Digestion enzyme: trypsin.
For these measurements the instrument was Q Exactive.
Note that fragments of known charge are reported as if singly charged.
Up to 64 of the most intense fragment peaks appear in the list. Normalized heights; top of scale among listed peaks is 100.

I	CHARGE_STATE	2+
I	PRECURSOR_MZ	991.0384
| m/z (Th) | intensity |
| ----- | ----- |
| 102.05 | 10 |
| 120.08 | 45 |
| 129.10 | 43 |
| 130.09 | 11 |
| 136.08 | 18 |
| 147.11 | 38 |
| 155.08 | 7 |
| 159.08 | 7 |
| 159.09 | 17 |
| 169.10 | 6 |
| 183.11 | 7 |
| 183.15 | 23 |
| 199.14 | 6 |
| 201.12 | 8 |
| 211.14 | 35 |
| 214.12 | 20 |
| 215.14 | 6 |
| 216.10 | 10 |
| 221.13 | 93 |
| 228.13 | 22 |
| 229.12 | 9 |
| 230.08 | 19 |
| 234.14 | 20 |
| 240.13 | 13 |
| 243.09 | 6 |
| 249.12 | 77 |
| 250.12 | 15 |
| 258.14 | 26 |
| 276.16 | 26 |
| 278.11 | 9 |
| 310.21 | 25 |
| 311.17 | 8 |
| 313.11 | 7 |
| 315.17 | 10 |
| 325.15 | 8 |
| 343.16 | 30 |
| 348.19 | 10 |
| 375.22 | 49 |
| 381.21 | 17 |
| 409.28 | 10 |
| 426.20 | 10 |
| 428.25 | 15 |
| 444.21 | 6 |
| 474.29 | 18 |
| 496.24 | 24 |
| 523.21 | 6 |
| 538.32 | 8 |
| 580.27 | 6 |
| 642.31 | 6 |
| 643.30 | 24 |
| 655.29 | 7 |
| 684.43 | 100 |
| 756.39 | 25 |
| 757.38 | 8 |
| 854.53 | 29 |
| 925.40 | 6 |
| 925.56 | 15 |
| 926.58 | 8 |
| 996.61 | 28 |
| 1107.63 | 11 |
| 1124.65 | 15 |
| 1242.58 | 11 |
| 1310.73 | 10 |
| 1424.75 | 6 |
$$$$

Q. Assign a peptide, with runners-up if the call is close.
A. {"LDGGITNWQAAGLPLVVEK": "fairly confident, 95%"}

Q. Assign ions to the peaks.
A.
  102.05 imm(E)
  129.10 y1-H2O+
  130.09 y1-NH3+
  147.11 y1+
  159.09 imm(W)
  201.12 a2+
  228.13 internal GGI
  229.12 b2+
  230.08 internal DGG
  258.14 a3+
  276.16 y2+
  310.21 internal PLV
  315.17 a4+
  325.15 b4-H2O+
  343.16 b4+
  375.22 y3+
  409.28 internal PLVV
  474.29 y4+
  538.32 internal PLVVE
  684.43 y6+
  854.53 y8+
  925.56 y9+
  996.61 y10+
  1107.63 y11-NH3+
  1310.73 y12+